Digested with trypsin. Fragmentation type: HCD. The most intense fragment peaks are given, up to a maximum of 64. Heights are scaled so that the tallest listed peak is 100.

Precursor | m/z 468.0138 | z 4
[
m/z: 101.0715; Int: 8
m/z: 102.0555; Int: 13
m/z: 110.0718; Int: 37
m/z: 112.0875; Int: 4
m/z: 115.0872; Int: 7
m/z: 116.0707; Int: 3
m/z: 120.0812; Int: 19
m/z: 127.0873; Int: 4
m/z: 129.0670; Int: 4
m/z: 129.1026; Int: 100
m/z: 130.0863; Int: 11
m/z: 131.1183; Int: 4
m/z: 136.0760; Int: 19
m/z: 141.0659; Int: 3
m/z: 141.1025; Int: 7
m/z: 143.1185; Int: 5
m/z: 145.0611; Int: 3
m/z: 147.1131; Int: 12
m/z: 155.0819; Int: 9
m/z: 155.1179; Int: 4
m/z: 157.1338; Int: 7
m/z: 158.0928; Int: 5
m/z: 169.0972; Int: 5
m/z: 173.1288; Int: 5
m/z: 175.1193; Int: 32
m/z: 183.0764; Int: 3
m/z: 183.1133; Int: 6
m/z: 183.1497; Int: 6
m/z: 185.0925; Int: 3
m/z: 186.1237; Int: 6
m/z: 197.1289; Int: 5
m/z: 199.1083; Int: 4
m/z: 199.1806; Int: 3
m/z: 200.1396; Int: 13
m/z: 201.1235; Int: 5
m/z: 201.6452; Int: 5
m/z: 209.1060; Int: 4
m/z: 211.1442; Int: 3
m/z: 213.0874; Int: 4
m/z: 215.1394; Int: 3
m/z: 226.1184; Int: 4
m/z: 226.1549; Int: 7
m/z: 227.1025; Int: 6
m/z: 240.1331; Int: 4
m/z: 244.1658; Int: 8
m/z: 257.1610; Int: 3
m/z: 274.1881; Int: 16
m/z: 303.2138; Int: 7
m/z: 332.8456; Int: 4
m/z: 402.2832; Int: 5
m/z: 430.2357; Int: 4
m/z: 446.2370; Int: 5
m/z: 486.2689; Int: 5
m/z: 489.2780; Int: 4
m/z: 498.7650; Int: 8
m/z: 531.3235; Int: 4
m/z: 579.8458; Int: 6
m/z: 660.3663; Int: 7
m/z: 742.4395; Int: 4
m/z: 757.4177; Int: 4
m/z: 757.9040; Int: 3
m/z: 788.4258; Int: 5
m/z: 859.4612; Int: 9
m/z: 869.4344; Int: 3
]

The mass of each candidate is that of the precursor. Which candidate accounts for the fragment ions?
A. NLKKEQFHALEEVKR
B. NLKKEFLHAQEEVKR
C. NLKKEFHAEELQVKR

Pick B, NLKKEFLHAQEEVKR.

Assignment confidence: 0.99
Ions assigned:
101.07  Q immonium
102.06  E immonium
110.07  H immonium
112.09  R-NH3 immonium
120.08  F immonium
158.09  y(1)-NH3
175.12  y(1)
200.14  a(2)
201.65  y(3)(2+)
257.16  y(4)-H2O(2+)
303.21  y(2)
332.85  y(8)(3+)
402.28  y(3)
430.24  y(7)(2+)
498.77  y(8)(2+)
531.32  y(4)
660.37  y(5)
757.42  y(12)(2+)
788.43  y(6)
859.46  y(7)